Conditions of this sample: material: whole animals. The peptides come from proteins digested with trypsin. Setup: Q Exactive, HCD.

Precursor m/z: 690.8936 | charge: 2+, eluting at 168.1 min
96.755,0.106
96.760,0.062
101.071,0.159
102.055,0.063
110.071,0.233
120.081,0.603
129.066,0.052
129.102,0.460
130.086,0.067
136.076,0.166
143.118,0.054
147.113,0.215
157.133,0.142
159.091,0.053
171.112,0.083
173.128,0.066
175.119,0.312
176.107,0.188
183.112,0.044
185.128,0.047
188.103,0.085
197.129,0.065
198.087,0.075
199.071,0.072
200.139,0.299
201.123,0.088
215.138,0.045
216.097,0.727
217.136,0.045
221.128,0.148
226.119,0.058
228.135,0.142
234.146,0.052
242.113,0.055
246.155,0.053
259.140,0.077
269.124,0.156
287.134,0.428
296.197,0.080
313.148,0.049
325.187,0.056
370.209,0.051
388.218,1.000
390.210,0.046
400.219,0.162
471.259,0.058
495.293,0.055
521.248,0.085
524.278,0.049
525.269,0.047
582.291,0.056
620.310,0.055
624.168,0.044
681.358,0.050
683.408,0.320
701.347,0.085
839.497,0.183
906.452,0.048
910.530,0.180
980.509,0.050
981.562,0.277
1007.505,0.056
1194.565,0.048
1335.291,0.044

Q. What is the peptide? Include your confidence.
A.
  NTAIAAGVPVVPGSK [99%]

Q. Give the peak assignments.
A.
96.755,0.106 [none]
96.760,0.062 [none]
101.071,0.159 [int(AG-28)]
102.055,0.063 [none]
110.071,0.233 [none]
120.081,0.603 [none]
129.066,0.052 [int(AG)]
129.102,0.460 [y1-18]
130.086,0.067 [y1-17]
136.076,0.166 [none]
143.118,0.054 [none]
147.113,0.215 [y1]
157.133,0.142 [int(AI-28)]
159.091,0.053 [none]
171.112,0.083 [none]
173.128,0.066 [none]
175.119,0.312 [none]
176.107,0.188 [none]
183.112,0.044 [none]
185.128,0.047 [int(AI)]
188.103,0.085 [a2]
197.129,0.065 [int(VP)]
198.087,0.075 [b2-18]
199.071,0.072 [b2-17]
200.139,0.299 [none]
201.123,0.088 [none]
215.138,0.045 [none]
216.097,0.727 [b2]
217.136,0.045 [none]
221.128,0.148 [none]
226.119,0.058 [none]
228.135,0.142 [int(AGV)]
234.146,0.052 [y2]
242.113,0.055 [int(PGS)]
246.155,0.053 [none]
259.140,0.077 [a3]
269.124,0.156 [b3-18]
287.134,0.428 [b3]
296.197,0.080 [int(VPV)]
313.148,0.049 [none]
325.187,0.056 [int(AGVP)]
370.209,0.051 [y4-18]
388.218,1.000 [y4]
390.210,0.046 [none]
400.219,0.162 [b4]
471.259,0.058 [b5]
495.293,0.055 [none]
521.248,0.085 [none]
524.278,0.049 [b6-18]
525.269,0.047 [b6-17]
582.291,0.056 [b7-17]
620.310,0.055 [none]
624.168,0.044 [none]
681.358,0.050 [b8-17]
683.408,0.320 [y7]
701.347,0.085 [none]
839.497,0.183 [y9]
906.452,0.048 [none]
910.530,0.180 [y10]
980.509,0.050 [none]
981.562,0.277 [none]
1007.505,0.056 [none]
1194.565,0.048 [none]
1335.291,0.044 [none]

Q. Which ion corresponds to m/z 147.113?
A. The ion observed at m/z 147.113 is y1. It represents the last residue (K), charge 1+.